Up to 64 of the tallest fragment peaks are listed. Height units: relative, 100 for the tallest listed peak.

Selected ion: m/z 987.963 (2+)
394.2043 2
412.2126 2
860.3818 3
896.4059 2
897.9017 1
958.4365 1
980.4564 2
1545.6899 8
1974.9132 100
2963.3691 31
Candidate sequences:
- AIASSPAEQYC[Carbamidomethyl]HSLTDPK: possible, 60%
Measured neutral mass: 1973.911 Da
Assignments: 1545.6899 is y13; 860.3818 is y15++ +SS; 412.2126 is b5-H2O; 1974.9132 is prec

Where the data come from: Protein digestion was performed with trypsin. The peptides were measured on timsTOF Pro.